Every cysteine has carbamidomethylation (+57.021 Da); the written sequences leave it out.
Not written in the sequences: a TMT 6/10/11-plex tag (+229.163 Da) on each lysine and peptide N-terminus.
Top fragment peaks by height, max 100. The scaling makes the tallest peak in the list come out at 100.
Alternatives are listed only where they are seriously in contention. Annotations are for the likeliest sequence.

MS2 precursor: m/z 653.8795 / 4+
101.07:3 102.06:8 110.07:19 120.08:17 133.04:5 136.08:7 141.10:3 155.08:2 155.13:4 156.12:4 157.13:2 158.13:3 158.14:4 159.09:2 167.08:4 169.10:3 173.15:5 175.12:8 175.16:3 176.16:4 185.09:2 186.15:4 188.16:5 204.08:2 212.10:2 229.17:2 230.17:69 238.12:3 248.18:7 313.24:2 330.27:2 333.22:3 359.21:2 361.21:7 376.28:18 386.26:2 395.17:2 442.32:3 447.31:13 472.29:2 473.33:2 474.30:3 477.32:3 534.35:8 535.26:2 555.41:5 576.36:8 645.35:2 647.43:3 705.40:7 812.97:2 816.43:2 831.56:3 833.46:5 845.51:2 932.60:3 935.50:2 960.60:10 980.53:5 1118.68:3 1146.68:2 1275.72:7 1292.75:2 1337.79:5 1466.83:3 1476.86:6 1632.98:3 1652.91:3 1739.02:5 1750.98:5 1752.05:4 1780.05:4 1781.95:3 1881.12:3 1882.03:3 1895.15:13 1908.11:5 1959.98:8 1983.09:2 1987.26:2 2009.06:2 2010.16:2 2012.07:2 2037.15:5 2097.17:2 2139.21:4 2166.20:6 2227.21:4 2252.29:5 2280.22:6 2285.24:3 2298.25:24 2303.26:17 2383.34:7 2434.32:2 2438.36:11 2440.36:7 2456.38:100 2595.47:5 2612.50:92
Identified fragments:
Q immonium	101.07
E immonium	102.06
F immonium	120.08
W immonium	159.09
intact tag	230.17
a1+	333.22
b1+	361.21
y1+	376.28
y2+	447.31
b2+	474.30
y3+	576.36
y4+	705.40
y5-NH3+	816.43
b3+	831.56
y5+	833.46
a4+	932.60
b4+	960.60
y6+	980.53
a5+	1118.68
b5+	1146.68
b6+	1275.72
y7+	1337.79
y8+	1466.83
b7+	1632.98
y9+	1652.91
a8+	1752.05
b8+	1780.05
y10+	1781.95
b9+	1908.11
b10+	2037.15
y11+	2139.21
b11+	2166.20
y12+	2252.29
precursor+	2612.50
First choice: MLKEWEKFQEEAK
Chance of being right: 0.99
Next best: none close
Formula: C109[13C]16H198N22[15N]4O31S
Error: +1.3 ppm
Intensity explained: 46%
Cleavages seen: 12 of 12
Species: Homo sapiens

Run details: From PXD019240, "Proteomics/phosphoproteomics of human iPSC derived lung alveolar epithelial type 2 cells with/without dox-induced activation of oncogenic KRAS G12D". Derived from Homo sapiens. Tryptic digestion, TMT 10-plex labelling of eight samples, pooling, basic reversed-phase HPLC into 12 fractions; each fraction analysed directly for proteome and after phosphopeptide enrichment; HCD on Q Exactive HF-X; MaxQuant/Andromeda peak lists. The sample: strain: iPSC line with NKX2-1 GFP and SFTPC tdTomato reporters; material: iPSC-derived alveolar epithelial type 2 cells; genotype: doxycycline-inducible KRAS G12D in AAVS1; extract: whole proteome; tmt mix: doxycycline vs vehicle. The protein sample was treated with trypsin for digestion. Data were collected on Q Exactive HF-X. Where isotope peaks gave a fragment's charge, it was converted to its singly charged m/z.